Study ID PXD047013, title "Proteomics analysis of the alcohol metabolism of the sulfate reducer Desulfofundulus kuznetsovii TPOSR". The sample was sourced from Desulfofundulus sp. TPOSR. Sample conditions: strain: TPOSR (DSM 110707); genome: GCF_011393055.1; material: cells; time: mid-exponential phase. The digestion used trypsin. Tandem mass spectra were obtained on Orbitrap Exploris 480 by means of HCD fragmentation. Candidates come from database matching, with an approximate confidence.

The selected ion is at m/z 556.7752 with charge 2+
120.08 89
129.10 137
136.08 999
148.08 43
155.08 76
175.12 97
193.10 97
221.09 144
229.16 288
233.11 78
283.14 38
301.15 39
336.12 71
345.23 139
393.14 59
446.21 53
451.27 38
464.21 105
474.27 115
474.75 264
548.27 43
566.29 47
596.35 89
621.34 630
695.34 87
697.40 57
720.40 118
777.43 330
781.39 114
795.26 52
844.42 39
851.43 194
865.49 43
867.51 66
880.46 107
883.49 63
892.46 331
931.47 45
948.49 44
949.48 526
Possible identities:
* YGDGVFEGIR	0.99
Modifications: none
Molecular formula: C50H73N13O16
Calculated mass: 1111.5298 Da
Precursor mass error: +5.4 ppm
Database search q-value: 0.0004
Peptide ends: one end was not made by the enzyme
Annotation: y1 at 175.12, y3 at 345.23, y4 at 474.27, y5 at 621.34, y6 at 720.40, y7 at 777.43, y8 at 892.46, y9 at 949.48, b2 at 221.09, b3 at 336.12, b4 at 393.14, y9-18 at 931.47, a2 at 193.10, parent-17(2+) at 548.27, imm F at 120.08, imm Y at 136.08